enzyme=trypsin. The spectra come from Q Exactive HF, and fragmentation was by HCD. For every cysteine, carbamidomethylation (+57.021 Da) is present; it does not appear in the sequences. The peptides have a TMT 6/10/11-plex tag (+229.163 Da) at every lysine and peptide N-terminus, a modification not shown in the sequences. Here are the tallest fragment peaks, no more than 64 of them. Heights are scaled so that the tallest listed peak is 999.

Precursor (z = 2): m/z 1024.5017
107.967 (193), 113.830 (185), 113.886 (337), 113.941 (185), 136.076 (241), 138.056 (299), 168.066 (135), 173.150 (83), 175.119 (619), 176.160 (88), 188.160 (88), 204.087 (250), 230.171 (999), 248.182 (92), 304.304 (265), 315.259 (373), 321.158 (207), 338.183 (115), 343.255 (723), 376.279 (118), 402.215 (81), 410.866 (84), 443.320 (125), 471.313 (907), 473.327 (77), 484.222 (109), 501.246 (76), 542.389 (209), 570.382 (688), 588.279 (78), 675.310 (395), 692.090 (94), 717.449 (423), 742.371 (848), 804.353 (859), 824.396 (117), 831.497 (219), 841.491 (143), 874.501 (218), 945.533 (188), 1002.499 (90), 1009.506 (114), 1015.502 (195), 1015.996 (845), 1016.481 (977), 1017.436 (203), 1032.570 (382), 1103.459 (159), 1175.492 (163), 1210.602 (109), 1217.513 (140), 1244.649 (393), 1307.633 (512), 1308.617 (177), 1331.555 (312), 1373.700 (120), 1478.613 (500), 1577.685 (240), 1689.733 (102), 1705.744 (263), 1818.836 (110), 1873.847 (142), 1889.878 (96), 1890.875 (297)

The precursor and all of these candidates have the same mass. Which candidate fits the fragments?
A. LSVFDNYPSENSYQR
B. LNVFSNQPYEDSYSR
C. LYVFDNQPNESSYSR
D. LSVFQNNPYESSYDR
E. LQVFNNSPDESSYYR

Option E. Totals of matched b and y ions: 4 for A, 5 for B, 4 for C, 5 for D and 21 for E.

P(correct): 0.99
Ions assigned:
  230.171 intact tag
  471.313 b2
  804.353 y6
  1015.996 parent-NH3^2
  343.255 b1
  570.382 b3
  175.119 y1
  1478.613 y12
  717.449 b4
  675.310 y5
  1244.649 b9
  1032.570 b7
  315.259 a1
  1331.555 y11
  1705.744 y14
  136.076 Y immonium
  1577.685 y13
  831.497 b5
  542.389 a3
  321.158 y2-NH3
  1015.502 parent-H2O^2
  945.533 b6
  1103.459 y9
  1217.513 y10
  443.320 a2
  1373.700 b10
  338.183 y2
  484.222 y3-NH3
  588.279 y4
  501.246 y3